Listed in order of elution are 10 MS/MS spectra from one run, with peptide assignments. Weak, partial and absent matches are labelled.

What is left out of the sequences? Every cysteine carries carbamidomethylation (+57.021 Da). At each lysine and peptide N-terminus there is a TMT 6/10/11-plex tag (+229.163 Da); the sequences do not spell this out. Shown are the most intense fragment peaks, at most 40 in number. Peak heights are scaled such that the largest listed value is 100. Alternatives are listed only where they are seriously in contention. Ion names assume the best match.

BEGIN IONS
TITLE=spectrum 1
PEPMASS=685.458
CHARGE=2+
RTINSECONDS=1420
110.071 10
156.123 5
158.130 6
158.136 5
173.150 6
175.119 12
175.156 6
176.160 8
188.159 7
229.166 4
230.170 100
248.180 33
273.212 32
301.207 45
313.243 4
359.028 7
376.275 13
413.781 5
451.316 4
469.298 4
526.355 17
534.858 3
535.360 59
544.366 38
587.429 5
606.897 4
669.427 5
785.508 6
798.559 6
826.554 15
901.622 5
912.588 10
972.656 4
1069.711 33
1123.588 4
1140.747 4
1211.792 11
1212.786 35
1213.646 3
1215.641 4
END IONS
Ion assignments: no ion series assigned
Best candidate: unidentified

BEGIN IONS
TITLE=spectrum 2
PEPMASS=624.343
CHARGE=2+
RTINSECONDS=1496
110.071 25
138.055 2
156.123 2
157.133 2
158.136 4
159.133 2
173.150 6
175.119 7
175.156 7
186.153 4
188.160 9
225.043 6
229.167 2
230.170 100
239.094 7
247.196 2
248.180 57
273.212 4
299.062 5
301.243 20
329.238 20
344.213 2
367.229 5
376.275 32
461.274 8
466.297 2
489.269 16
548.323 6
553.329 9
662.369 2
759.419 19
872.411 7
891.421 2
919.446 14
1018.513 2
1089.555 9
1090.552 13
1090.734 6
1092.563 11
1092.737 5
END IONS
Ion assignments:
m/z 376.275: y1 +K
m/z 548.323: y3 +GD
m/z 662.369: y4 +N
m/z 759.419: y5 +P
m/z 919.446: y6 +C
m/z 329.238: b1 +V
m/z 489.269: b2 +C
m/z 872.411: b6
m/z 301.243: a1
m/z 461.274: a2
m/z 230.170: tag ion
Best candidate: VCPNGDK [85%]
Mods: only the fixed ones
Molecular formula: C47[13C]8H92N12[15N]2O16S
Calculated monoisotopic mass: 1246.6746 Da
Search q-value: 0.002
Protein's organism: Oreochromis niloticus

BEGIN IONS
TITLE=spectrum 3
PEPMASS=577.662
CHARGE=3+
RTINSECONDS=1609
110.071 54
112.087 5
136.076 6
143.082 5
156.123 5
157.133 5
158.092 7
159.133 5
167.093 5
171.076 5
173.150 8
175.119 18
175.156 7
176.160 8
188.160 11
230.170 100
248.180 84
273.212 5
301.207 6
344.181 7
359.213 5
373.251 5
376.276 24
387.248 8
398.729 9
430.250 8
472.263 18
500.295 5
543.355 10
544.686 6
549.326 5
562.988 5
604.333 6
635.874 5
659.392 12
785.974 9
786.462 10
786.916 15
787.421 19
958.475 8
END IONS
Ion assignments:
m/z 175.119: y1 +R
m/z 387.248: b3^2+ +GEK
m/z 500.295: b5^2+ +PE
m/z 635.874: b8^2+ +TLG
m/z 158.092: y1-NH3
m/z 112.087: Imm-R-NH3
m/z 230.170: tag ion
Best candidate: GEKPETLGANTR [55%]

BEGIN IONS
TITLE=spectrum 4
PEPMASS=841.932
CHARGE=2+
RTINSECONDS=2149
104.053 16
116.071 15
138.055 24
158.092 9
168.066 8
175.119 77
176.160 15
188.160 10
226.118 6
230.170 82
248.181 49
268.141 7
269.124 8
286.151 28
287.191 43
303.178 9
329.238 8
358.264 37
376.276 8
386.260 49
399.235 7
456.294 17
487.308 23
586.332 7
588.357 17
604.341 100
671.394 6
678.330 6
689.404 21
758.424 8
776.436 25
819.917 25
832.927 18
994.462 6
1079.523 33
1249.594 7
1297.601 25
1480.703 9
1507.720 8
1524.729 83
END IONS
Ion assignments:
m/z 175.119: y1 +R
m/z 303.178: y2 +Q
m/z 604.341: y5 +STI
m/z 994.462: y9
m/z 1297.601: y12 +TTT
m/z 287.191: b1 +G
m/z 386.260: b2 +V
m/z 487.308: b3 +T
m/z 588.357: b4 +T
m/z 689.404: b5 +T
m/z 776.436: b6 +S
m/z 1079.523: b9 +MGD
m/z 158.092: y1-NH3
m/z 286.151: y2-NH3
m/z 399.235: y3-NH3
m/z 586.332: y5-H2O
m/z 671.394: b5-H2O
m/z 758.424: b6-H2O
m/z 1249.594: b11-H2O
m/z 358.264: a2
m/z 832.927: prec-H2O^2+
m/z 104.053: Imm-M
m/z 230.170: tag ion
Best candidate: GVTTTSMGDSTIQR [99%]
Mods: only the fixed ones
Molecular formula: C65[13C]4H120N19[15N]O26S
Calculated monoisotopic mass: 1681.8508 Da
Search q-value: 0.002
Protein's organism: Oreochromis niloticus

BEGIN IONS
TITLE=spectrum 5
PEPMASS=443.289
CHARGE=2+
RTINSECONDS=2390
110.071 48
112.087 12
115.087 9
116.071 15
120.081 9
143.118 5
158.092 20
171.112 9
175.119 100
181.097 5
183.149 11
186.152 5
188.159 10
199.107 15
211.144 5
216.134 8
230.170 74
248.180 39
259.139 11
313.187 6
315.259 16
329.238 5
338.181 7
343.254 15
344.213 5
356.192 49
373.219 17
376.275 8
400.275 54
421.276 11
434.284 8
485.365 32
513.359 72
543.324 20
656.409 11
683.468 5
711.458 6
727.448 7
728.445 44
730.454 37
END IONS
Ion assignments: no ion series assigned
Best candidate: unknown

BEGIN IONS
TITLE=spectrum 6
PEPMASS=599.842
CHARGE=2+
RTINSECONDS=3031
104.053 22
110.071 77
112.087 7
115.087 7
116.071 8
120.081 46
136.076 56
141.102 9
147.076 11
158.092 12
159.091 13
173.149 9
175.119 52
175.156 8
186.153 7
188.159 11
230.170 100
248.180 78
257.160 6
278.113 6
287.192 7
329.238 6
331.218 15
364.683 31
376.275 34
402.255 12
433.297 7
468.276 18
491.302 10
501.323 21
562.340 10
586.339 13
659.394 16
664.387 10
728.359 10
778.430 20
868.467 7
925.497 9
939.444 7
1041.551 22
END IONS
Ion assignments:
m/z 175.119: y1 +R
m/z 868.467: y7
m/z 331.218: b1 +T
m/z 402.255: b2 +A
m/z 501.323: b3 +V
m/z 664.387: b4 +Y
m/z 778.430: b5 +N
m/z 925.497: b6 +F
m/z 158.092: y1-NH3
m/z 257.160: y2-NH3
m/z 112.087: Imm-R-NH3
m/z 120.081: Imm-F
m/z 136.076: Imm-Y
m/z 230.170: tag ion
Best candidate: TAVYNFVR [95%]
Mods: only the fixed ones
Molecular formula: C53[13C]4H88N13[15N]O14
Calculated monoisotopic mass: 1197.6709 Da
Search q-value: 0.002
Protein's organism: Oreochromis niloticus

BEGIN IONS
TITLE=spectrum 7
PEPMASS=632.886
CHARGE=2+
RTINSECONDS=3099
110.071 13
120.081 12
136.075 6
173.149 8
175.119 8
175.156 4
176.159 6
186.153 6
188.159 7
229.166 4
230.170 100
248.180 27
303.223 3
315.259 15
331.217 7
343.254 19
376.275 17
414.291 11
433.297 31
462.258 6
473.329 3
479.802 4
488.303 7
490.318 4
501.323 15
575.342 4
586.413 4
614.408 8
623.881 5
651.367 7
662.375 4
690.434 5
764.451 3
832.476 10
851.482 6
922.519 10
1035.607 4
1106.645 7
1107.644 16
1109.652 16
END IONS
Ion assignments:
m/z 376.275: y1 +K
m/z 490.318: y2 +N
m/z 690.434: y4 +SL
m/z 331.217: b1 +T
m/z 462.258: b2 +M
m/z 575.342: b3 +L
m/z 662.375: b4 +S
m/z 303.223: a1
m/z 623.881: prec-H2O^2+
m/z 230.170: tag ion
Best candidate: TMLSLNK [90%]
Mods: only the fixed ones
Molecular formula: C50[13C]8H103N11[15N]2O15S
Calculated monoisotopic mass: 1263.7626 Da
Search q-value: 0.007
Protein's organism: Oreochromis niloticus

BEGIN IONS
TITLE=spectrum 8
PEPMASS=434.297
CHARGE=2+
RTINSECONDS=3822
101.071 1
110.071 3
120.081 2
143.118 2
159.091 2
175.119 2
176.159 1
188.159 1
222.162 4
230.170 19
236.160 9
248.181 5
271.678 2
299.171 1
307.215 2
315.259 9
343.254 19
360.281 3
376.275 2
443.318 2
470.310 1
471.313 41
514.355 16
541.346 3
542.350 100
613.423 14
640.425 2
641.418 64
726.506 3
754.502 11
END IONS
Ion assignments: no ion series assigned
Best candidate: no peptide assigned

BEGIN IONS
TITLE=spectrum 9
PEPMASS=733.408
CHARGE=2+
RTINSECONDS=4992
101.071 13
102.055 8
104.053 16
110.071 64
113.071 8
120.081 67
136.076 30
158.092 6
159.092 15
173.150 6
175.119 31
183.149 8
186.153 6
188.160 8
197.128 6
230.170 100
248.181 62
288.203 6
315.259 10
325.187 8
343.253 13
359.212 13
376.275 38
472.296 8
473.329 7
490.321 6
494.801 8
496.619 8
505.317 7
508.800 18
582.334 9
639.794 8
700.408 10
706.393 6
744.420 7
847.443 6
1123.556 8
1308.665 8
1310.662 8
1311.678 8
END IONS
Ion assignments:
m/z 175.119: y1 +R
m/z 847.443: y7
m/z 1123.556: y9 +FE
m/z 343.253: b1 +L
m/z 490.321: b2 +F
m/z 706.393: b4 +ES
m/z 158.092: y1-NH3
m/z 315.259: a1
m/z 102.055: Imm-E
m/z 104.053: Imm-M
m/z 120.081: Imm-F
m/z 230.170: tag ion
Best candidate: LFESINNLMR [80%]

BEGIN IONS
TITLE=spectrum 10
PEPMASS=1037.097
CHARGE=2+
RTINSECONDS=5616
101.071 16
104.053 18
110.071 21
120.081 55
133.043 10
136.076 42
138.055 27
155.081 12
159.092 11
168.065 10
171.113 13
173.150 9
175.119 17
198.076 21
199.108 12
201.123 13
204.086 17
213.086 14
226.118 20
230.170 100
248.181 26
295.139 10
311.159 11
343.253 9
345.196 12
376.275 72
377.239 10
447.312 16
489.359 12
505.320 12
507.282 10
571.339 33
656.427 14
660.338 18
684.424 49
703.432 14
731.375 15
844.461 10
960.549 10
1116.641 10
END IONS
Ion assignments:
m/z 376.275: y1 +K
m/z 505.320: y2 +E
m/z 960.549: y6
m/z 1116.641: y8 +GV
m/z 345.196: b1 +D
m/z 660.338: b4 +ISD
m/z 731.375: b5 +A
m/z 844.461: b6 +I
m/z 230.170: tag ion
Best candidate: DISDAIIGVLNEVEK [95%]
Mods: only the fixed ones
Molecular formula: C86[13C]8H159N19[15N]2O30
Calculated monoisotopic mass: 2072.1771 Da
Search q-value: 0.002
Protein's organism: Oreochromis niloticus

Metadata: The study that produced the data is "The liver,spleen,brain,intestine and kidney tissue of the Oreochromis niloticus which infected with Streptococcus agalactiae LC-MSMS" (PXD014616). The sample was sourced from Oreochromis niloticus niloticus. The proteins were cleaved with trypsin. These are HCD spectra acquired on Q Exactive.